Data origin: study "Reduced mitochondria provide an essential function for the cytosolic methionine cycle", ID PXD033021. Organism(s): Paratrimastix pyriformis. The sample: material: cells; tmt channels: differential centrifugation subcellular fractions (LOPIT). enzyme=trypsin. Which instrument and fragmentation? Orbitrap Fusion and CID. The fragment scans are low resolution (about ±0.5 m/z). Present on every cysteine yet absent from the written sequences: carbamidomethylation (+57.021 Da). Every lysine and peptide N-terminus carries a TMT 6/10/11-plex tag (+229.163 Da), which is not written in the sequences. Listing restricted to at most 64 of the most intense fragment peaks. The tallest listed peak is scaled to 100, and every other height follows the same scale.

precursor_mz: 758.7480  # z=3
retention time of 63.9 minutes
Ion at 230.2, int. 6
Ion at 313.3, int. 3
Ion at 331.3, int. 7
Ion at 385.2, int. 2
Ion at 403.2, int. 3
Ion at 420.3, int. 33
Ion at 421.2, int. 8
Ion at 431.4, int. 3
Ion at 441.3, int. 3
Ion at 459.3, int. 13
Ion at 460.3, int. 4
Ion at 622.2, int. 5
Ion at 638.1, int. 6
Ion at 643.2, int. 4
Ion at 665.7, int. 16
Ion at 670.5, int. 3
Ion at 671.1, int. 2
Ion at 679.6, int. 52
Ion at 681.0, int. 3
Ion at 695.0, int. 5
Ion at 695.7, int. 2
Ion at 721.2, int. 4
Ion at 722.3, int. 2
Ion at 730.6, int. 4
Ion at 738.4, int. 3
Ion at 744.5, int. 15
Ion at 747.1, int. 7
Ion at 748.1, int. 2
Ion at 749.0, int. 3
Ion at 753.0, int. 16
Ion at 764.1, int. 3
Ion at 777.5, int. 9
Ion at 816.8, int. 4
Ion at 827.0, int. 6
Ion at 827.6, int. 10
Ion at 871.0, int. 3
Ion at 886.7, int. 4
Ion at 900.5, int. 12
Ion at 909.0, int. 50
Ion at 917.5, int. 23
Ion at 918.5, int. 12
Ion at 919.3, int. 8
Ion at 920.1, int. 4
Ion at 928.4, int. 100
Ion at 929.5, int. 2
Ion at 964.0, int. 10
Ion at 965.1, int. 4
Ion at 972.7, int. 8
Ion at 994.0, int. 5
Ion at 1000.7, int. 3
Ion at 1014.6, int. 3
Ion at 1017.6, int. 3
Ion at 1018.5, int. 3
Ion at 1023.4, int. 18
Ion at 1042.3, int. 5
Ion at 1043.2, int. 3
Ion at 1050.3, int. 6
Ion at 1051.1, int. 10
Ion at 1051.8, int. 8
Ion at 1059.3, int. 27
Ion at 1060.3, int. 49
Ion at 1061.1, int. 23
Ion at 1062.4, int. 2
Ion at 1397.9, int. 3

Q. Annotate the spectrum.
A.
928.4	b14^2
679.6	b9^2
909.0	y15^2
420.3	y3
917.5	y8
753.0	p-18^3
744.5	b5
459.3	b2 or y8^2
918.5	y8+i
900.5	y8-17
964.0	y16-17^2 or y16-18^2
777.5	b11^2
972.7	y16^2
421.2	y3+i
331.3	b1
827.0	b12^2
638.1	y9^2
695.0	y10^2
622.2	y5
886.7	b7
730.6	y11^2
431.4	a2
441.3	b2-18
403.2	y3-17
1000.7	b8
670.5	b9-18^2

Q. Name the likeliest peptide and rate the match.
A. TQPSTAANKPVVSDMNR (confidence 99%)

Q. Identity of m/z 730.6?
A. Assignment for m/z 730.6: y11^2, i.e. the last 11 residues (ANKPVVSDMNR), charge 2+.

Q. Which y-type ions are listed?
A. y3, y5, y8, y9, y10, y11, y15 and y16.

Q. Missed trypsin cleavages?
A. Zero.

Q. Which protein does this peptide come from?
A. Adaptor protein complex 4 (AP-4) (PAPYR_5907, A0ABQ8UJF9), residues 960 to 976.